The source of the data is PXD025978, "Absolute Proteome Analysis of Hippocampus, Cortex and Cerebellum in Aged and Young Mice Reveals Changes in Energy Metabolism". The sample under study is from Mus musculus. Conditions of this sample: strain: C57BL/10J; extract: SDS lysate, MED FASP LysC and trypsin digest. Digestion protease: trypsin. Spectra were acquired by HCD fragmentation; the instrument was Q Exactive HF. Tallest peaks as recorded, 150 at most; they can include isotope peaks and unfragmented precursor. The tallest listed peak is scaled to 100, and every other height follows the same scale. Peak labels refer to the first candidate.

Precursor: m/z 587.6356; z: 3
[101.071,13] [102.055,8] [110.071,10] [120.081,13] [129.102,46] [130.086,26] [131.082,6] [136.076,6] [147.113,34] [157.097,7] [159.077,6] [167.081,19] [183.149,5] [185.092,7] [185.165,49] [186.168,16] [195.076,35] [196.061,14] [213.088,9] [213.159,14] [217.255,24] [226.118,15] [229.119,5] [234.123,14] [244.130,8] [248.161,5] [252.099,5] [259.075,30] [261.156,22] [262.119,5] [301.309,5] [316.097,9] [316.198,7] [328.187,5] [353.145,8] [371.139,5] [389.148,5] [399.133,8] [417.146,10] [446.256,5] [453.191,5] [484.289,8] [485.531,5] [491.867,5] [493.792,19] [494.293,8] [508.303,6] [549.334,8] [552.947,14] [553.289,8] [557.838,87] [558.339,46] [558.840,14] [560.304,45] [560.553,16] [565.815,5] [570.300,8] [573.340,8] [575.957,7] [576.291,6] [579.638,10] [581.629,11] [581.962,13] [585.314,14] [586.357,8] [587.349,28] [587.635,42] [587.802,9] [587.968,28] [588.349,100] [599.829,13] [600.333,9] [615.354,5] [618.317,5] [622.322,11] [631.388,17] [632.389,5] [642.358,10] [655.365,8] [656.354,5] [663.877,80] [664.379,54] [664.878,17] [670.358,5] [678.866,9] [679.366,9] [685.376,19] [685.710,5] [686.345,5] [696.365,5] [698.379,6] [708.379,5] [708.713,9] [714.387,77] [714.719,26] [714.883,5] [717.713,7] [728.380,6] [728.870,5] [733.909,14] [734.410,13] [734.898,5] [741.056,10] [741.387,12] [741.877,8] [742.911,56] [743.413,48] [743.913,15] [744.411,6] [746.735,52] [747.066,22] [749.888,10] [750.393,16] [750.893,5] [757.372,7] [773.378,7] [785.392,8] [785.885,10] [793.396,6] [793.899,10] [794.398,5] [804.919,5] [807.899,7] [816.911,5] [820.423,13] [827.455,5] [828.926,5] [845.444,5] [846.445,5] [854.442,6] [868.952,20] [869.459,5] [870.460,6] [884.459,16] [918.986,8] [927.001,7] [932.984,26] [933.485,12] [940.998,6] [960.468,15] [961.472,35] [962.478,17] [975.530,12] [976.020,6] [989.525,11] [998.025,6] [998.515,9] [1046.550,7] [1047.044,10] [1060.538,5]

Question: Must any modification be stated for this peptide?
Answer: Yes, the following: oxidation on M2.

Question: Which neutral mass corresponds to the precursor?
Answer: The expression (m/z − 1.00728) × 3 evaluates to 1759.885 Da.

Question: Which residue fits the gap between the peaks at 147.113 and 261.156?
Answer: Observed 114.043, residue mass 114.043, matched to asparagine (N).

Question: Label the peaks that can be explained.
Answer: 147.113 -> y1 +K, 261.156 -> y2 +N, 131.082 -> y2(2+), 631.388 -> y5 +TRL, 316.198 -> y5(2+), 508.303 -> y8(2+) +RID, 557.838 -> y9(2+) +V, 615.354 -> y10(2+) +D, 663.877 -> y11(2+) +P, 742.911 -> y13(2+) +GT, 807.899 -> b14(2+), 129.102 -> y1-H2O, 130.086 -> y1-NH3, 244.130 -> y2-NH3, 655.365 -> y11-NH3(2+), 733.909 -> y13-H2O(2+), 213.088 -> b2-CH4SO, 259.075 -> b2-H2O, 316.097 -> b3-H2O, 417.146 -> b4-H2O, 741.877 -> b13-H2O(2+), 102.055 -> a1, 581.629 -> precursor-H2O(3+), 587.635 -> precursor(3+), 484.289 -> internal DVRI, 696.365 -> internal PDVRID, 558.339 -> y9(2+) isotope, 558.840 -> y9(2+) 2nd isotope, 581.962 -> precursor-H2O(3+) isotope, 587.968 -> precursor(3+) isotope, 632.389 -> y5 isotope, 664.379 -> y11(2+) isotope, 664.878 -> y11(2+) 2nd isotope, 734.410 -> y13-H2O(2+) isotope, 743.413 -> y13(2+) isotope, 743.913 -> y13(2+) 2nd isotope, 744.411 -> y13(2+) 3rd isotope

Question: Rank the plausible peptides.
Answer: EM(+15.99)GTPDVRIDTRLNK, almost certain

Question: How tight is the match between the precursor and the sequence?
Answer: Calculation gives m/z 587.6368, hence an error of -2.1 ppm.